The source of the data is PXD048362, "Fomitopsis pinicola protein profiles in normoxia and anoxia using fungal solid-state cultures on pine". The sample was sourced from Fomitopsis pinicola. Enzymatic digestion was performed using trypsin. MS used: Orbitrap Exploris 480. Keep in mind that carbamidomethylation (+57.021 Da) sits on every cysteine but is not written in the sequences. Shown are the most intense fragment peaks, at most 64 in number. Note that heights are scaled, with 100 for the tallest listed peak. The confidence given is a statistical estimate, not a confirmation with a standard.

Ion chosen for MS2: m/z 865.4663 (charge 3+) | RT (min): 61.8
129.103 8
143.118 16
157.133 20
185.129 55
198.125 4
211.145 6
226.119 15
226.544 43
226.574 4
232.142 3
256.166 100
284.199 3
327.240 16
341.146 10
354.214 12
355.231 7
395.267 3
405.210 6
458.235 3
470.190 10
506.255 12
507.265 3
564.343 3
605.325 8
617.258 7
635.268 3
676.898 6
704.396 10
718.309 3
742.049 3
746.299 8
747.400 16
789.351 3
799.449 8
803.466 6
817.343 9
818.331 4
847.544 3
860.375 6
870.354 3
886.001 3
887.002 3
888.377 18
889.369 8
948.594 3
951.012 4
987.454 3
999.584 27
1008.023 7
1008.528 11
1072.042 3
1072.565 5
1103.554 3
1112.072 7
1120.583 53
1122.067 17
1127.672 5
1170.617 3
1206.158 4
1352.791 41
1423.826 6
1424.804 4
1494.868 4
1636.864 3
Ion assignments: 256.166 is b3, 185.129 is b2, 1120.583 is y22(2+), 1352.791 is y14, 999.584 is y11, 157.133 is a2, 327.240 is a4, 226.119 is PQ internal, 354.214 is PQK internal, 506.255 is y6, 1008.528 is y20(2+) M+1, 704.396 is y8, 341.146 is PQD internal, 470.190 is PQDE internal, 129.103 is y1-H2O, 605.325 is y7, 746.299 is PQDEFE internal, 355.231 is b4, 1112.072 is y22-NH3(2+), 1008.023 is y20(2+), 617.258 is PQDEF internal, 1423.826 is y15, 405.210 is y5, 803.466 is y9, 676.898 is y14(2+), 1127.672 is y12, 1494.868 is y16, 198.125 is PQ-CO internal, 886.001 is y18(2+), 564.343 is y12(2+), 284.199 is LAV internal, 395.267 is PVVV internal
First choice: ALAVPQDEFEAAPQKPVVVVTGGSGK, 99%
Modified residues: none | Molecular formula: C116H188N30O37 | Calculated monoisotopic mass: 2593.3752 Da | Precursor error: +0.7 ppm | Explained intensity: 69% | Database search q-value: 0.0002 | Protein: NAD-binding protein (FOMPIDRAFT_50484, S8F9A1) | Position in protein: 12-37 | Observed mass: 2593.377 Da